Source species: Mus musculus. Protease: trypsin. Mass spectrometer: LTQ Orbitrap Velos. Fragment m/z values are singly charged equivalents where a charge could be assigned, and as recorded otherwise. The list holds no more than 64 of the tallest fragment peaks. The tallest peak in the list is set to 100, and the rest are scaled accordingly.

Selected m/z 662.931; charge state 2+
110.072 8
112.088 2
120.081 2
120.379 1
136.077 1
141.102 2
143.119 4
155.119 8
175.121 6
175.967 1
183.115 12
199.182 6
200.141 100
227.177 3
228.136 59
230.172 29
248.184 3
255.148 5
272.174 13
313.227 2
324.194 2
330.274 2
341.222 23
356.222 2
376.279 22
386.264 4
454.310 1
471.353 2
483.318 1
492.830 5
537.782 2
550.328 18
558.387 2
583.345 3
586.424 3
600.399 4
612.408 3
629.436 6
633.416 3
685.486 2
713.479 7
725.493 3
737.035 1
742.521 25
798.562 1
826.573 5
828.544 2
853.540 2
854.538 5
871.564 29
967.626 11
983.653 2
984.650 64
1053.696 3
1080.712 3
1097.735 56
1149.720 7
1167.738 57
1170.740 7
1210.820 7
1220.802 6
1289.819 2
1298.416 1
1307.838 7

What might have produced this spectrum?
NLILELK(tmt)PR - very strong, 99%

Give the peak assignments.
112.088 -> immonium R-NH3 | 175.121 -> y1 | 199.182 -> internal-LI-CO | 200.141 -> a2 | 227.177 -> internal-LI | 228.136 -> b2 | 230.172 -> whole tag | 255.148 -> y2-NH3 | 272.174 -> y2 | 313.227 -> a3 | 324.194 -> b3-NH3 | 341.222 -> b3 | 356.222 -> internal-ILE | 454.310 -> b4 | 471.353 -> internal-LK(tmt) | 492.830 -> y6(2+) | 583.345 -> b5 | 600.399 -> internal-ELK(tmt) | 612.408 -> y3-NH3 | 629.436 -> y3 | 713.479 -> internal-LELK(tmt) | 725.493 -> y4-NH3 | 742.521 -> y4 | 854.538 -> y5-NH3 | 871.564 -> y5 | 967.626 -> y6-NH3 | 984.650 -> y6 | 1053.696 -> b7 | 1080.712 -> y7-NH3 | 1097.735 -> y7 | 1210.820 -> y8

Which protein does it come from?
Unconventional myosin-Va (Myo5a, Q99104), residues 1488 to 1496.

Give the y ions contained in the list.
y1, y2, y3, y4, y5, y6, y7 and y8.

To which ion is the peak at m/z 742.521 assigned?
The signal at m/z 742.521 is annotated y4: the last 4 residues (LKPR), charge 1+.

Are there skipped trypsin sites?
Count: 0.